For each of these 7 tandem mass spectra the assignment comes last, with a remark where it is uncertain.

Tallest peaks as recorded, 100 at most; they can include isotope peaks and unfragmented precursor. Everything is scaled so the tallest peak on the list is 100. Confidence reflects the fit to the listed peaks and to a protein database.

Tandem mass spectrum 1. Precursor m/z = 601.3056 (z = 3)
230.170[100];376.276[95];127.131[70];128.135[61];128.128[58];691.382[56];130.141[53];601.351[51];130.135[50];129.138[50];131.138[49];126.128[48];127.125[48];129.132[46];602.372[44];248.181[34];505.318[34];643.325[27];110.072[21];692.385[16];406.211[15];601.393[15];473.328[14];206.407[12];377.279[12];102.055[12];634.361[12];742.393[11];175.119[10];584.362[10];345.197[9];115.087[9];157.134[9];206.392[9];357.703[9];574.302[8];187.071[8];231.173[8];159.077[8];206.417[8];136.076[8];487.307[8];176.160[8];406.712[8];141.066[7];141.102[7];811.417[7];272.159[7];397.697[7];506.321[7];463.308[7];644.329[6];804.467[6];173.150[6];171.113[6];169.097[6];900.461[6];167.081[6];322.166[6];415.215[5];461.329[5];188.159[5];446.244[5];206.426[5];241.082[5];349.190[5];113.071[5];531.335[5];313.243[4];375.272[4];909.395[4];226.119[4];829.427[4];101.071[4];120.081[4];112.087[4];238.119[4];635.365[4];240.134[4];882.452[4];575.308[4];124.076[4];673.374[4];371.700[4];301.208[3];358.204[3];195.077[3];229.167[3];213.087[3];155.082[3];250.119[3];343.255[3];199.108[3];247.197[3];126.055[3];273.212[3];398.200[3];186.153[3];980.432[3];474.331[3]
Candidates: {"[+229.1629]-DTQS[+79.9663]VSAIGEEK[+229.1629]": 0.99}
Modified residues: a TMT 6/10/11-plex tag on the N-terminus, phosphorylation on S4 and a TMT 6/10/11-plex tag on K12 | Taxon: Homo sapiens | Measured neutral mass: 1800.895 Da
Assigned peaks: 101.071 Q immonium, 102.055 E immonium, 126.128 tag reporter, 127.125 tag reporter, 127.131 tag reporter, 128.128 tag reporter, 128.135 tag reporter, 129.132 tag reporter, 129.138 tag reporter, 130.135 tag reporter, 130.141 tag reporter, 131.138 tag reporter, 230.170 tag ion, 231.173 tag ion iso1, 272.159 SAI internal, 345.197 b1, 376.276 y1, 377.279 y1 iso1, 446.244 b2, 487.307 y2-H2O, 505.318 y2, 506.321 y2 iso1, 574.302 b3, 575.308 b3 iso1, 634.361 y3, 635.365 y3 iso1, 643.325 b4-H3PO4, 644.329 b4-H3PO4 iso1, 673.374 y4-H2O, 691.382 y4, 692.385 y4 iso1, 742.393 b5-H3PO4, 804.467 y5, 829.427 b6-H3PO4, 900.461 b7-H3PO4, 909.395 b6-H2O, 980.432 b7-H2O

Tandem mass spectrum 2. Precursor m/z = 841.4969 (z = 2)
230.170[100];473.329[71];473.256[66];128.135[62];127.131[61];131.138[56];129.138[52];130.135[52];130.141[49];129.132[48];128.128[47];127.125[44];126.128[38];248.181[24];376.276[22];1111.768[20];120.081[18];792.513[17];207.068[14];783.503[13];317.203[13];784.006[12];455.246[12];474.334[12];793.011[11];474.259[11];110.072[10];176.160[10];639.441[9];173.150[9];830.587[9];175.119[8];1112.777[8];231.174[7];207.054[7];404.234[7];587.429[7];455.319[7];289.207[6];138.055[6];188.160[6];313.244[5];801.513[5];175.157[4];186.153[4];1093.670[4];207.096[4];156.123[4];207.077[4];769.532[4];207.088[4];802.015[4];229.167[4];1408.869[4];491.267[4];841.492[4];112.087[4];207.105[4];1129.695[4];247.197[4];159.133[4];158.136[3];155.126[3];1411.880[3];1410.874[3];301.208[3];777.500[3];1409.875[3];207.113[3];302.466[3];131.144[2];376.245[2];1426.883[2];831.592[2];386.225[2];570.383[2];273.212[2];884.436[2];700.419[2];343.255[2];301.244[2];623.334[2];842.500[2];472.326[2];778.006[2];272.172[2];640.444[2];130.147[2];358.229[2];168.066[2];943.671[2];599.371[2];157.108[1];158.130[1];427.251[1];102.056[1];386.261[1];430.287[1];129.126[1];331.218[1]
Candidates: {"[+229.1629]-SSS[+79.9663]PALK[+229.1629]PK[+229.1629]": 0.99}
Modified residues: a TMT 6/10/11-plex tag on the N-terminus, phosphorylation on S3, a TMT 6/10/11-plex tag on K7 and a TMT 6/10/11-plex tag on K9 | Taxon: Homo sapiens | Measured neutral mass: 1680.979 Da
Assigned peaks: 126.128 tag reporter, 127.125 tag reporter, 127.131 tag reporter, 128.128 tag reporter, 128.135 tag reporter, 129.126 tag reporter, 129.132 tag reporter, 129.138 tag reporter, 130.135 tag reporter, 130.141 tag reporter, 130.147 tag reporter, 131.138 tag reporter, 131.144 tag reporter, 230.170 tag ion, 231.174 tag ion iso1, 289.207 a1, 317.203 b1, 376.276 y1, 386.225 b2-H2O, 404.234 b2, 455.319 y2-H2O, 473.256 b3-H3PO4, 473.329 y2, 474.259 b3-H3PO4 iso1, 474.334 y2 iso1, 639.441 PALK[+229.1629] internal, 640.444 PALK[+229.1629] internal iso1, 792.513 p-H3PO4^2, 793.011 p-H3PO4^2 iso1, 830.587 y3, 831.592 y3 iso1, 841.492 p^2, 943.671 y4, 1111.768 y6, 1112.777 y6 iso1

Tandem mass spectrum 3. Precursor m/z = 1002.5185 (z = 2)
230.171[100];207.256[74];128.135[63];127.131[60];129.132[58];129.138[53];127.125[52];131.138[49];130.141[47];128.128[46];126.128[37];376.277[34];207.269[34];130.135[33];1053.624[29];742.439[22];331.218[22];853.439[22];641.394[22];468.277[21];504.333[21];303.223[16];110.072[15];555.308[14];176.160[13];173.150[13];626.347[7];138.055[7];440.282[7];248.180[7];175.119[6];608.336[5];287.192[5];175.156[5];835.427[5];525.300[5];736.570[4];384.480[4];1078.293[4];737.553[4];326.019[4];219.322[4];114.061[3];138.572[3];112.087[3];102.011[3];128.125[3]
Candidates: {"[+229.1629]-THSAGTS[+79.9663]PTITHQK[+229.1629]": 0.90, "[+229.1629]-THSAGT[+79.9663]SPTITHQK[+229.1629]": 0.05}
Modified residues: a TMT 6/10/11-plex tag on the N-terminus, phosphorylation on S7 and a TMT 6/10/11-plex tag on K14 | Taxon: Homo sapiens | Measured neutral mass: 2003.022 Da
Assigned peaks, assuming the first: 110.072 H immonium, 126.128 tag reporter, 127.125 tag reporter, 127.131 tag reporter, 128.125 tag reporter, 128.128 tag reporter, 128.135 tag reporter, 129.132 tag reporter, 129.138 tag reporter, 130.135 tag reporter, 130.141 tag reporter, 131.138 tag reporter, 230.171 tag ion, 303.223 a1, 331.218 b1, 376.277 y1, 440.282 a2, 468.277 b2, 504.333 y2, 555.308 b3, 608.336 b4-H2O, 626.347 b4, 641.394 y3, 742.439 y4, 853.439 b7-H3PO4, 1053.624 y7

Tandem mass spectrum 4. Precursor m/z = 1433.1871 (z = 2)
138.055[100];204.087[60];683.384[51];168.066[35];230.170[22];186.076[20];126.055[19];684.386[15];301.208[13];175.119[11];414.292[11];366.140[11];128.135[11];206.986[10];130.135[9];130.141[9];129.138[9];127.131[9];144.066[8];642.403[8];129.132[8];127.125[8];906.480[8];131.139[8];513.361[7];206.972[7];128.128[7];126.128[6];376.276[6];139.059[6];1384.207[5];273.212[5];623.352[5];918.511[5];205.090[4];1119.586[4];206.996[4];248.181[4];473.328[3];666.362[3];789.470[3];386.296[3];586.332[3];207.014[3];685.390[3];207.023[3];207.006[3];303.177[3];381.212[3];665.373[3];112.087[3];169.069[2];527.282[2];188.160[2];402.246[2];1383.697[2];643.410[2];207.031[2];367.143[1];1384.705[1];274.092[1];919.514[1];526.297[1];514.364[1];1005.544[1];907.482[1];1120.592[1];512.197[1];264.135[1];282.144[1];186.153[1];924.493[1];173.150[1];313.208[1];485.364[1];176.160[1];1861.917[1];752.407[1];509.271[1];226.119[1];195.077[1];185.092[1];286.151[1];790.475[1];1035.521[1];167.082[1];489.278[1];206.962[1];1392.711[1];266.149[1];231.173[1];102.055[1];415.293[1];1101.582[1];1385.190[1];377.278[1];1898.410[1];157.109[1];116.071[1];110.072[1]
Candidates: no confident match
Measured neutral mass: 2864.360 Da

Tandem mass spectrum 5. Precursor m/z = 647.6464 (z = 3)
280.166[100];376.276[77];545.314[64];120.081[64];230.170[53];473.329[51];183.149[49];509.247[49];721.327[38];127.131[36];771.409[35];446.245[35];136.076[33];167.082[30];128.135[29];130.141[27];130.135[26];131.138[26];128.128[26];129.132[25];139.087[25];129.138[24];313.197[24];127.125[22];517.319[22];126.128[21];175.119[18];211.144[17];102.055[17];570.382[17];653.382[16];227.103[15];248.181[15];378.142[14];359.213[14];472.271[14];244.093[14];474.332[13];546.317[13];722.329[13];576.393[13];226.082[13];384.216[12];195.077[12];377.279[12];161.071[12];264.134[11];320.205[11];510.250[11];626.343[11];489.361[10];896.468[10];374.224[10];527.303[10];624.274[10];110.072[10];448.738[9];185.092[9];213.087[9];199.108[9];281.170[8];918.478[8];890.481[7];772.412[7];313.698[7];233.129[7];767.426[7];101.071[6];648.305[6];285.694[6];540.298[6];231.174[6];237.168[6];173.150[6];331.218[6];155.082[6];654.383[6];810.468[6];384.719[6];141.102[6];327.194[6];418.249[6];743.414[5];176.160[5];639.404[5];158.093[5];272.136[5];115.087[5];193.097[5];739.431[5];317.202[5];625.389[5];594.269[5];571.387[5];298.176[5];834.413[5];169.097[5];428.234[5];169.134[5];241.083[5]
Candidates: {"[+229.1629]-SGPS[+79.9663]LNELIPDGYNR": 0.99}
Modified residues: a TMT 6/10/11-plex tag on the N-terminus and phosphorylation on S4 | Taxon: Homo sapiens | Measured neutral mass: 1939.917 Da
Assigned peaks: 102.055 E immonium, 126.128 tag reporter, 127.125 tag reporter, 127.131 tag reporter, 128.128 tag reporter, 128.135 tag reporter, 129.132 tag reporter, 129.138 tag reporter, 130.135 tag reporter, 130.141 tag reporter, 131.138 tag reporter, 136.076 Y immonium, 158.093 y1-NH3, 175.119 y1, 230.170 tag ion, 231.174 tag ion iso1, 272.136 y2-NH3, 317.202 b1, 374.224 b2, 509.247 y4, 510.250 y4 iso1, 540.298 b4-H3PO4, 624.274 y5, 653.382 b5-H3PO4, 654.383 b5-H3PO4 iso1, 721.327 y6, 722.329 y6 iso1, 767.426 b6-H3PO4, 834.413 y7, 896.468 b7-H3PO4

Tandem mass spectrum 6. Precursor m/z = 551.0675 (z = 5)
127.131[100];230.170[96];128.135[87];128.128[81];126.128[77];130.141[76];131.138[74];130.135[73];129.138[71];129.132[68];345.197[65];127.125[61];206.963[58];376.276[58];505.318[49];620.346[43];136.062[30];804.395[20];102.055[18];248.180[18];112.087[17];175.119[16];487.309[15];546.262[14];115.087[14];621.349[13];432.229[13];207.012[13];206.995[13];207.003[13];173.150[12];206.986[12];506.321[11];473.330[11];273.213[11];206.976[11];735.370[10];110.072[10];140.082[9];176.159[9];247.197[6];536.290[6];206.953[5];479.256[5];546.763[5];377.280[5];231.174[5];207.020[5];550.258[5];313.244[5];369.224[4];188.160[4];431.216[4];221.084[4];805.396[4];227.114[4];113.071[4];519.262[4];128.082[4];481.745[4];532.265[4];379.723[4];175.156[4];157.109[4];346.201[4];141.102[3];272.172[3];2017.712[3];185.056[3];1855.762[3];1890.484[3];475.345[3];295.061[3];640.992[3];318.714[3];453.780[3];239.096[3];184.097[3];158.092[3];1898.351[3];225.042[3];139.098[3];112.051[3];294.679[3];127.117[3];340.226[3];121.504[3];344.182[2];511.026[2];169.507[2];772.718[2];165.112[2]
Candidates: {"[+229.1629]-DSSRGETEERK[+229.1629]DS[+79.9663]DDEK[+229.1629] selected as M+1": 0.99}
Modified residues: a TMT 6/10/11-plex tag on the N-terminus, a TMT 6/10/11-plex tag on K11, phosphorylation on S13 and a TMT 6/10/11-plex tag on K17 | Taxon: Homo sapiens | Measured neutral mass: 2750.301 Da (M+1 peak)
Assigned peaks: 102.055 E immonium, 112.087 R-NH3 immonium, 126.128 tag reporter, 127.125 tag reporter, 127.131 tag reporter, 128.128 tag reporter, 128.135 tag reporter, 129.132 tag reporter, 129.138 tag reporter, 130.135 tag reporter, 130.141 tag reporter, 131.138 tag reporter, 230.170 tag ion, 231.174 tag ion iso1, 345.197 b1, 346.201 b1 iso1, 376.276 y1, 377.280 y1 iso1, 431.216 b6^2, 432.229 b2, 481.745 b7^2, 487.309 y2-H2O, 505.318 y2, 506.321 y2 iso1, 519.262 b3, 546.262 b8^2, 546.763 b8^2 iso1, 620.346 y3, 621.349 y3 iso1, 735.370 y4, 804.395 y5-H3PO4, 805.396 y5-H3PO4 iso1

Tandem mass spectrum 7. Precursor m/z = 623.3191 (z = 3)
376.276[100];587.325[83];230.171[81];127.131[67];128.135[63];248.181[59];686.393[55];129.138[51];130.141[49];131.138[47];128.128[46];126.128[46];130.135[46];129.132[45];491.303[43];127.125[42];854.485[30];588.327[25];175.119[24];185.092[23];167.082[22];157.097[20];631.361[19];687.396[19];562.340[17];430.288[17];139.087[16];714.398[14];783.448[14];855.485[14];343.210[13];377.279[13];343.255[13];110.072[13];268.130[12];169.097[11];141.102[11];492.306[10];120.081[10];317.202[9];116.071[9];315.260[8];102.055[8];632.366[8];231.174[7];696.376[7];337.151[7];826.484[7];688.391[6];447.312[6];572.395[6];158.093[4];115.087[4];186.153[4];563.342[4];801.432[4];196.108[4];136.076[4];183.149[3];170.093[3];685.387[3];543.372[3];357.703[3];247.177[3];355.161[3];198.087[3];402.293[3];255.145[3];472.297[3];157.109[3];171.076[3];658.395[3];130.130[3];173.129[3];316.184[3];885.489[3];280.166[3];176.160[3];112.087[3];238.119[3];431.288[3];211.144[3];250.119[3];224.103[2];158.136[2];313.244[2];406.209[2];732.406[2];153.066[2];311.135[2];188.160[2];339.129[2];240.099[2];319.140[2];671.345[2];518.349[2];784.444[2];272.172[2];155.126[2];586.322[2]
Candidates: {"[+229.1629]-IEDVPAPSTS[+79.9663]ADK[+229.1629]": 0.90, "[+229.1629]-IEDVPAPS[+79.9663]TSADK[+229.1629]": 0.05}
Modified residues: a TMT 6/10/11-plex tag on the N-terminus, phosphorylation on S10 and a TMT 6/10/11-plex tag on K13 | Taxon: Homo sapiens | Measured neutral mass: 1866.935 Da
Assigned peaks, assuming the first: 102.055 E immonium, 126.128 tag reporter, 127.125 tag reporter, 127.131 tag reporter, 128.128 tag reporter, 128.135 tag reporter, 129.132 tag reporter, 129.138 tag reporter, 130.130 tag reporter, 130.135 tag reporter, 130.141 tag reporter, 131.138 tag reporter, 141.102 PA-CO internal, 157.097 PS-CO internal, 167.082 PS-H2O internal, 169.097 PA internal, 185.092 PS internal, 230.171 tag ion, 231.174 tag ion iso1, 315.260 a1, 316.184 y4-H3PO4^2, 343.255 b1, 376.276 y1, 377.279 y1 iso1, 472.297 b2, 491.303 y2, 492.306 y2 iso1, 562.340 y3, 563.342 y3 iso1, 587.325 b3, 588.327 b3 iso1, 631.361 y4-H3PO4, 632.366 y4-H3PO4 iso1, 658.395 a4, 686.393 b4, 687.396 b4 iso1, 688.391 b4 iso2, 732.406 y5-H3PO4, 783.448 b5, 784.444 b5 iso1, 826.484 a6, 854.485 b6, 855.485 b6 iso1

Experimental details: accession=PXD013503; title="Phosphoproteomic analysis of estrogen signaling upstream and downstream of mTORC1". Sample species: Homo sapiens. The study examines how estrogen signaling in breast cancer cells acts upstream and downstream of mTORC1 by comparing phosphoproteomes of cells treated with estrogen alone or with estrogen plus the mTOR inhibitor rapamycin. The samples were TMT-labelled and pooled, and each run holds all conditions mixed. Cells digested with trypsin, TMT-labelled, phosphopeptide-enriched and fractionated; LC-MS/MS on a Q Exactive. The spectra were recorded on Q Exactive.